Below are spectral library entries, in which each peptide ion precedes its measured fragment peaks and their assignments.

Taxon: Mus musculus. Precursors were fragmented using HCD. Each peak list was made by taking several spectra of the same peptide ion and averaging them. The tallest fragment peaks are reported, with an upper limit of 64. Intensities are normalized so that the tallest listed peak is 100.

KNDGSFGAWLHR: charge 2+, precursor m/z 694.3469
101.1076 | 7 = a1; 110.0712 | 11 = imm. H; 119.7526 | 5; 129.1020 | 100
135.6826 | 5; 154.3797 | 5; 159.0919 | 11 = imm. W; 170.0600 | 5
175.1188 | 73 = y1; 208.1065 | 6; 209.0912 | 5; 226.1177 | 22 = b2-17
243.1439 | 9 = b2; 252.1440 | 6; 274.1883 | 35; 295.1493 | 8 = y2-17
312.1758 | 26 = y2; 340.7918 | 5; 358.1705 | 22 = b3; 413.2420 | 5
425.2579 | 6 = y3; 481.1816 | 6; 611.3347 | 21 = y4; 629.3740 | 9
739.4019 | 46 = y6; 763.4876 | 7; 772.2941 | 6; 886.4576 | 9 = y7
887.4655 | 10 = y7 iso1; 973.4894 | 21 = y8; 1030.5186 | 53 = y9; 1145.5356 | 31 = y10
1241.5586 | 7 = y11-18; 1242.5397 | 8 = y11-17; 1259.5814 | 48 = y11; 1271.5660 | 10
Estimated confidence: 0.99

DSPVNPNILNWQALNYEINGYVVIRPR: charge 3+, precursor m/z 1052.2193
159.0919 | 5 = imm. W; 169.1336 | 31 = int PV-28; 175.0716 | 4 = a2; 175.1191 | 6 = y1
184.1078 | 4 = int NP-28; 186.0867 | 3; 195.0765 | 4; 197.1286 | 19 = int PV
200.1395 | 3 = int NI-28; 212.1031 | 26 = int NP; 214.1555 | 3; 228.1347 | 3 = int NI
254.1128 | 4; 254.1503 | 3; 266.1505 | 3 = int SPV-18; 272.1712 | 7 = y2
282.1085 | 25 = b3-18; 284.1604 | 3 = int SPV; 297.1919 | 3; 300.1187 | 9 = b3
311.1717 | 32 = int PVN; 325.1873 | 14 = int PNI; 326.1458 | 4 = int NPN; 399.1873 | 5 = b4
438.2730 | 3 = int PNIL; 468.2088 | 3; 496.2083 | 3 = b5-17; 513.2310 | 3 = b5
552.3154 | 4 = int PNILN; 888.9920 | 12 = y15^2; 953.0222 | 10 = y16^2; 959.5734 | 3 = y8
1046.0619 | 11 = y17^2; 1056.5939 | 6 = y9-17; 1073.6300 | 4 = y9; 1094.5670 | 5 = y18-17^2
1103.0815 | 28 = y18^2; 1151.1099 | 3 = y19-17^2; 1159.6249 | 28 = y19^2; 1165.1139 | 6
1186.7043 | 5 = y10; 1216.1675 | 12 = y20^2; 1273.1886 | 10 = y21^2; 1274.7368 | 4
1298.7272 | 4 = y11-17; 1304.6803 | 4; 1313.2010 | 14 = y22-17^2; 1321.7141 | 100 = y22^2
1370.2252 | 8 = y23-17^2; 1378.7351 | 26 = y23^2; 1384.2233 | 5; 1428.2692 | 8 = y24^2
1433.7529 | 4; 1477.2998 | 4; 1575.8226 | 6 = y13-17; 1592.8589 | 5 = y13
1660.8759 | 3; 1688.9001 | 4 = y14-17; 1705.9272 | 4 = y14; 1759.9496 | 8 = y15-17
1776.9752 | 7 = y15; 1777.9561 | 3 = y15 iso1; 1888.0148 | 3 = y16-17; 1905.0472 | 4 = y16
Estimated confidence: 0.99

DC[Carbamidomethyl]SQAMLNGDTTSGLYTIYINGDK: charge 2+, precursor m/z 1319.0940
216.0971 | 7 = int SQ; 272.0882 | 7; 276.0652 | 23 = b2; 287.1349 | 9 = int SQA
319.1607 | 20 = y3; 362.1124 | 9; 363.0997 | 3 = b3; 376.1281 | 7 = int C[Carbamidomethyl]SQ
380.1230 | 7; 416.1801 | 9 = y4-17; 433.2038 | 43 = y4; 447.1658 | 9 = int C[Carbamidomethyl]SQA
473.1419 | 10 = b4-18; 491.1487 | 13 = b4; 529.1696 | 6; 544.1799 | 10 = b5-18
545.1692 | 9 = b5-17; 546.2889 | 38 = y5; 562.1930 | 50 = b5; 563.1824 | 11
600.2064 | 15; 617.2355 | 9; 630.2568 | 5; 675.2264 | 6 = b6-18
692.3300 | 6 = y6-17; 693.2318 | 29 = b6; 709.3515 | 100 = y6; 806.3100 | 15 = b7
822.4359 | 25 = y7; 923.4855 | 36 = y8; 1070.5099 | 5; 1086.5485 | 30 = y9
1088.5292 | 7; 1199.6350 | 6 = y10; 1200.6216 | 8; 1256.6550 | 23 = y11
1260.5981 | 9; 1343.6926 | 19 = y12; 1344.6956 | 20 = y12 iso1; 1345.6803 | 8 = y12 iso2
1444.7386 | 13 = y13; 1545.7800 | 21 = y14; 1546.7617 | 15 = y14 iso1; 1547.7849 | 9 = y14 iso2
1660.8005 | 6 = y15; 1661.7852 | 11 = y15 iso1; 1717.8285 | 27 = y16; 1718.8368 | 32 = y16 iso1
1720.8220 | 6; 1813.8752 | 5 = y17-18; 1814.8531 | 11 = y17-17; 1831.8663 | 26 = y17
1832.8605 | 40 = y17 iso1; 1927.9138 | 3 = y18-17; 1928.9315 | 6 = y18-17 iso1; 1944.9742 | 21 = y18
1945.9468 | 24 = y18 iso1; 2075.9971 | 8 = y19; 2076.9856 | 13 = y19 iso1; 2078.0198 | 10 = y19 iso2
2078.9822 | 5; 2147.0491 | 6 = y20; 2148.0154 | 8; 2149.0630 | 5
Estimated confidence: 0.99

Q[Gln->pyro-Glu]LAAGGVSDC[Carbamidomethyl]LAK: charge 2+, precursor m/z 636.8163
115.0856 | 7 = int AA-28; 120.0793 | 3; 129.0646 | 4 = int AG; 129.1011 | 7 = y1-18
130.0849 | 4 = y1-17; 143.0805 | 8 = int AA; 147.1116 | 18 = y1; 186.0850 | 4 = int AGG
197.1264 | 2 = a2; 200.1020 | 2 = int AAG; 200.1380 | 10 = y2-18; 210.1206 | 2
211.1057 | 3; 218.1484 | 13 = y2; 228.1338 | 5; 257.1230 | 3 = int AAGG
257.1586 | 9; 268.1637 | 17 = a3; 272.1208 | 4; 285.1533 | 4 = int AGGV
296.1582 | 86 = b3; 328.1957 | 3; 331.2325 | 4 = y3; 339.2001 | 18 = a4
367.1946 | 35 = b4; 381.1728 | 3; 385.2088 | 3; 396.2224 | 6 = a5
398.1993 | 3; 403.2347 | 2; 424.2158 | 33 = b5; 425.2099 | 3 = y8^2
428.7421 | 8; 453.2405 | 5 = a6; 453.7162 | 4 = y9^2; 455.1882 | 3
481.2363 | 46 = b6; 489.2349 | 8 = y10^2; 491.2577 | 8 = y4; 517.5305 | 2
524.7560 | 5 = y11^2; 541.7436 | 3; 552.3099 | 10 = a7; 580.3072 | 8 = b7
606.2862 | 13 = y5; 609.8224 | 4; 615.2709 | 4; 627.3409 | 19
627.8528 | 17; 645.2217 | 3; 675.3031 | 2 = y6-18; 693.3186 | 95 = y6
756.3416 | 3; 760.3178 | 2; 774.3425 | 3; 792.3839 | 19 = y7
841.4037 | 4; 849.4088 | 42 = y8; 856.4825 | 12; 888.4312 | 4
906.4274 | 100 = y9; 977.4617 | 12 = y10; 978.5061 | 3; 1044.5548 | 10
Estimated confidence: 0.99